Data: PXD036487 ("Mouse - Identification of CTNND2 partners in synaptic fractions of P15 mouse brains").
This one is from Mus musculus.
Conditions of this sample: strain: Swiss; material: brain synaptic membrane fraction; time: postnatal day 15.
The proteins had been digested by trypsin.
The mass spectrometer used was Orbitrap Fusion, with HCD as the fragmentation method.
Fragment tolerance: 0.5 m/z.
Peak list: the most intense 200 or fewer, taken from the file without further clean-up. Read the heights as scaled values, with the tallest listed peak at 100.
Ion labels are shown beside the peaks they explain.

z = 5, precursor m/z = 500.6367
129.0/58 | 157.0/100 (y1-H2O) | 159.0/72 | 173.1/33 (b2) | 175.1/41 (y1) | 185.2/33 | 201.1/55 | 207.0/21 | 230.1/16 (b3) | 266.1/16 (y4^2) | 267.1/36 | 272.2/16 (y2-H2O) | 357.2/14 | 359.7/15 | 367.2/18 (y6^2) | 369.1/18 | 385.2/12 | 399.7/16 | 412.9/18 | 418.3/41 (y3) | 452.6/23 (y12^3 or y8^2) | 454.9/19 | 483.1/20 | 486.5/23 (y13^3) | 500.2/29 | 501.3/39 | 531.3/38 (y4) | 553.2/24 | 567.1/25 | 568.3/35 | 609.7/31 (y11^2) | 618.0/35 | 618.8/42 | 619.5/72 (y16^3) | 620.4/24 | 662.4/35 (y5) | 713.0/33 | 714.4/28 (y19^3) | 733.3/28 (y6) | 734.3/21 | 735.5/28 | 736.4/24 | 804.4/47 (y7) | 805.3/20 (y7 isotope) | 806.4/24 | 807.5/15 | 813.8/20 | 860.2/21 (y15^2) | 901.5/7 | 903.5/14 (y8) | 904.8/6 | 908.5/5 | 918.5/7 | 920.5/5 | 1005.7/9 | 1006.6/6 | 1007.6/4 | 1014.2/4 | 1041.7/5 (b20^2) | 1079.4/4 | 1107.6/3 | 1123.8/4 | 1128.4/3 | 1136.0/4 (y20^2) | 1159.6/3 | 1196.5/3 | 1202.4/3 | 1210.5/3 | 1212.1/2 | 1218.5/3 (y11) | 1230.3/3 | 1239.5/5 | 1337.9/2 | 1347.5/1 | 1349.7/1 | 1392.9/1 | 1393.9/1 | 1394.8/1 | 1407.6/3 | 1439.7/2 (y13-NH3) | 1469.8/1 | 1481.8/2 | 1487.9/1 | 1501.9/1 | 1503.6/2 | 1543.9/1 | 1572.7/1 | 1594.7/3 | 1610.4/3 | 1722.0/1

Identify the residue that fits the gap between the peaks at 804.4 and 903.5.
Delta = 99.1; match: valine (V) (residue mass 99.1).

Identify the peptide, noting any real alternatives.
  ATGEADVHFDTHEDAVAAMLKDR (99%)